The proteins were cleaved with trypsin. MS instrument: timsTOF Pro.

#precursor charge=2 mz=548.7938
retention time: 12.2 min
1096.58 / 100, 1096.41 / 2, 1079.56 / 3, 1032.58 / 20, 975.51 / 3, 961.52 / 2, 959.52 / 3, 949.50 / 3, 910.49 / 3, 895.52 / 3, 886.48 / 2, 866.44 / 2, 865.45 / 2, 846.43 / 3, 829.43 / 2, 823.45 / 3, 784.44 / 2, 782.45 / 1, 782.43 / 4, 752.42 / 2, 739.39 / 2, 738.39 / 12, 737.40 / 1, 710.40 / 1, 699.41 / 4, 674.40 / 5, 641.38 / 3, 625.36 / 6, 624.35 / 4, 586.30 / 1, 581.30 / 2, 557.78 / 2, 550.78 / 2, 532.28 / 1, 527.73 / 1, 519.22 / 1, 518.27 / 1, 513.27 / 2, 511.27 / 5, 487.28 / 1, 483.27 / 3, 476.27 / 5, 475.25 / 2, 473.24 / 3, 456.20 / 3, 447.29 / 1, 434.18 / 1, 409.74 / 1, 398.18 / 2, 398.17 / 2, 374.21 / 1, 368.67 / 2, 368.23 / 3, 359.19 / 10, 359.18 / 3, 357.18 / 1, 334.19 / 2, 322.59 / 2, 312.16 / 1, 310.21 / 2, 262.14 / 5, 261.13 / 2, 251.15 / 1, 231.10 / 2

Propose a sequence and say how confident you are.
HLM[Oxidation]LINPDK
Est. probability: 99%

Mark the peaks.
{"b2": 251.15, "y2": 262.14, "b3-64": 334.19, "y3": 359.19, "internal-LM[Oxidation]L": 374.21, "b3": 398.18, "y4-17": 456.20, "y4": 473.24, "b4": 511.27, "b5": 624.35, "b6-64": 674.40, "y6": 699.41, "a6": 710.40, "b6": 738.39, "y7": 846.43, "b8-64": 886.48, "y8-64": 895.52, "y8": 959.52, "parent": 1096.58}

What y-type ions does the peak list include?
y2, y3, y4, y6, y7 and y8.

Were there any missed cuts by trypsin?
No missed sites.

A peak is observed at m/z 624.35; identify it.
m/z 624.35 is due to b5, that is, the first 5 residues (HLMLI), charge 1+.

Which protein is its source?
Uncharacterized protein YJL132W (YJL132W, P47014), residues 698 to 706.